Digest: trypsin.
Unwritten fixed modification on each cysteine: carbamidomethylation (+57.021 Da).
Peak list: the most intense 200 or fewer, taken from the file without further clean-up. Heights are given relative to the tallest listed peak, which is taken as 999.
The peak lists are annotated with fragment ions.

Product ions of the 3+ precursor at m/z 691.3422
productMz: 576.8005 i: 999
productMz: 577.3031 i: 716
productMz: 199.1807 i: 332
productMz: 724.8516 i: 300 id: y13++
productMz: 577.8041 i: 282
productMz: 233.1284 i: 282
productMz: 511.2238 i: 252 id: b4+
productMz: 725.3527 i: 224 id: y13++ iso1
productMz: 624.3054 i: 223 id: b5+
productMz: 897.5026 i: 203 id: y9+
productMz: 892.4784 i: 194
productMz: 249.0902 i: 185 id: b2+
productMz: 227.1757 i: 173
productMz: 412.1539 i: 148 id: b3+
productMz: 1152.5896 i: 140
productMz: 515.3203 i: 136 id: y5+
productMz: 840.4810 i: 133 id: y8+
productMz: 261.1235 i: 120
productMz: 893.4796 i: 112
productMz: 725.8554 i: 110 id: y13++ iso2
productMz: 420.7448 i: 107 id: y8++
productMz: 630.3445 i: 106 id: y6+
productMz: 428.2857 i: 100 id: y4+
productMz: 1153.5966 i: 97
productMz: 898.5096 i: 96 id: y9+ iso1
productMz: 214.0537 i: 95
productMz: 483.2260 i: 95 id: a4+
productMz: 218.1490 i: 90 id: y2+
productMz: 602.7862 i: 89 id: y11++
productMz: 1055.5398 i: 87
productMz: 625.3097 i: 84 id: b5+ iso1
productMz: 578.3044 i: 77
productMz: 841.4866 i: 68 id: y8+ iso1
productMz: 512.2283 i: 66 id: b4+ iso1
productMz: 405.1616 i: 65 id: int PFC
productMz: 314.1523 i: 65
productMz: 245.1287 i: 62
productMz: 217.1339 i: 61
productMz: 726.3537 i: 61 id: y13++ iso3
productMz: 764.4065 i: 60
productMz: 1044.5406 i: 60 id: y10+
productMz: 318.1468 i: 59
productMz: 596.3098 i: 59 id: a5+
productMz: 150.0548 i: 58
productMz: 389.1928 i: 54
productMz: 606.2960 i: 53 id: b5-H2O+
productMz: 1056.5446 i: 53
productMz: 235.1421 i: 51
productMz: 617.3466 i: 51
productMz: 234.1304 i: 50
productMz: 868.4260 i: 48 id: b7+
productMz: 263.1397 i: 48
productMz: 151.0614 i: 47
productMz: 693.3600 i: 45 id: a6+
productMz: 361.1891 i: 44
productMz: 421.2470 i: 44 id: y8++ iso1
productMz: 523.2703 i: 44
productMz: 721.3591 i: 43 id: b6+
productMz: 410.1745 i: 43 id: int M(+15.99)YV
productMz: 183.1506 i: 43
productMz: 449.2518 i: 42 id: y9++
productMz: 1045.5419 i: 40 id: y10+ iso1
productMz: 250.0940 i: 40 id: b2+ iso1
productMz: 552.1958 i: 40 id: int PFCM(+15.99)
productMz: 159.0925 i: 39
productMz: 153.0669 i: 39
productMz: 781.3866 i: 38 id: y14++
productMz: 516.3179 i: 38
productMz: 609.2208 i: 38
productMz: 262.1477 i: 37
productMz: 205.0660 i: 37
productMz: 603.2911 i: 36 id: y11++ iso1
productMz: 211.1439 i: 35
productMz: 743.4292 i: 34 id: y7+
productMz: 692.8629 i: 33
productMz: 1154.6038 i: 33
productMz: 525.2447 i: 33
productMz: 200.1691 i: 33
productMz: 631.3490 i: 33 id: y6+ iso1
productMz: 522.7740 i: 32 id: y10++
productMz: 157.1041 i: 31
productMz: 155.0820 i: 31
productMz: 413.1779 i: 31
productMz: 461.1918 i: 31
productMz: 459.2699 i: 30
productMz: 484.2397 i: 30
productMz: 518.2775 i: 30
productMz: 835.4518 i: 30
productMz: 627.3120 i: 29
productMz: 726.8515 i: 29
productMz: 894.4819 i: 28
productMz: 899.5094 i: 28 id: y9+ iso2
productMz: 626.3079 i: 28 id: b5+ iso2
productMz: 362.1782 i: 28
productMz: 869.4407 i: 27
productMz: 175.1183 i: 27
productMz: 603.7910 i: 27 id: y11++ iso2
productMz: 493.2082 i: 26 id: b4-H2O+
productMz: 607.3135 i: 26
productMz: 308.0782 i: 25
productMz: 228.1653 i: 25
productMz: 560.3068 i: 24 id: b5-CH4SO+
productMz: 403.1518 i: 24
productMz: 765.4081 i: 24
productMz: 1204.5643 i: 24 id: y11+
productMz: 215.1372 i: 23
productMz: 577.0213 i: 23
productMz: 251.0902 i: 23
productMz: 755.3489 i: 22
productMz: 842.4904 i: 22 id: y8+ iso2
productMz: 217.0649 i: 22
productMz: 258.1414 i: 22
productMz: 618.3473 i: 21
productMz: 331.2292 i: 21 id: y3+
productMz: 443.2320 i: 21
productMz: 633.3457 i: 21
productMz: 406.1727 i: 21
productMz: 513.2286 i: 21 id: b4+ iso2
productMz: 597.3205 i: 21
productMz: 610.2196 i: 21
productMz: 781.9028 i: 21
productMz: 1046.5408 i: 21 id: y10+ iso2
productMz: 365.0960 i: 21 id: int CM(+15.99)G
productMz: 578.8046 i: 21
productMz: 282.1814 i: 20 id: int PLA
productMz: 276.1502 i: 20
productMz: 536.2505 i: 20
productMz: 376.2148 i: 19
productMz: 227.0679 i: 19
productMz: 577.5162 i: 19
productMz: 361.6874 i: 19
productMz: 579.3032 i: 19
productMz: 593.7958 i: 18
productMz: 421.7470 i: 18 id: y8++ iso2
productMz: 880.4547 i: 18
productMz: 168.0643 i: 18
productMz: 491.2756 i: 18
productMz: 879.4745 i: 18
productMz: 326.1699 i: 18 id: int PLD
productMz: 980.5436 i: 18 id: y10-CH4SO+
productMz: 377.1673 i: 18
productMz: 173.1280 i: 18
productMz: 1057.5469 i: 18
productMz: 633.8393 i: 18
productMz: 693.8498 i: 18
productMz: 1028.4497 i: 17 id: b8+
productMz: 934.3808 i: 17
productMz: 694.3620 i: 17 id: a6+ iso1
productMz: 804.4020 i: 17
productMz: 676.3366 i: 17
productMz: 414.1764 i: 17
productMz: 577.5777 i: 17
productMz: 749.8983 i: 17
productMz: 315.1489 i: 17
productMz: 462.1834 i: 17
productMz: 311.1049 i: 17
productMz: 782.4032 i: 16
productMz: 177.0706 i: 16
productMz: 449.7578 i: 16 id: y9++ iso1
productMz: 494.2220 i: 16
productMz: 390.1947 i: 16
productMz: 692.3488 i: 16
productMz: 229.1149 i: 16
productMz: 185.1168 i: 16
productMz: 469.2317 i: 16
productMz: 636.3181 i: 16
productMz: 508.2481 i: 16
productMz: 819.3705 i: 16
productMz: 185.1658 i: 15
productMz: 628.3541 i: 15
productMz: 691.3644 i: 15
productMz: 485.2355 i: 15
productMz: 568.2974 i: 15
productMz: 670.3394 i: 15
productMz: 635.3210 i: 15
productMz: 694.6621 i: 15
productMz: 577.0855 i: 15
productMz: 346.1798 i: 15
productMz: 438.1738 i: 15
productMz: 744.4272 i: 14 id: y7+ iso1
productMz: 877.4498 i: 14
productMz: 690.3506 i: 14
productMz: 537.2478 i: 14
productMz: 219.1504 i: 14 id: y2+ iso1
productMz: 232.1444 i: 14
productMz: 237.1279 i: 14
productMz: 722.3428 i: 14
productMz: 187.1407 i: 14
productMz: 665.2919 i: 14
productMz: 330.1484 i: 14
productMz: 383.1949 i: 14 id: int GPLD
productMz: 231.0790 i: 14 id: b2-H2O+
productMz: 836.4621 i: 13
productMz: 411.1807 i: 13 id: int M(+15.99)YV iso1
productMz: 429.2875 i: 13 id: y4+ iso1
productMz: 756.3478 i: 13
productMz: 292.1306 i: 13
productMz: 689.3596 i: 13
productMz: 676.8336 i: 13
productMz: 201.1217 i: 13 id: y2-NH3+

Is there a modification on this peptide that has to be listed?
Yes. Modification entry: oxidation on M2 and oxidation on M9.

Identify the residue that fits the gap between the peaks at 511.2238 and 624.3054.
Taking the difference yields 113.0816, in agreement with leucine or isoleucine (L/I), residue mass 113.0841.

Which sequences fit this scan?
  TM(+15.99)YVIPFCM(+15.99)GPLDSPLAK (90%)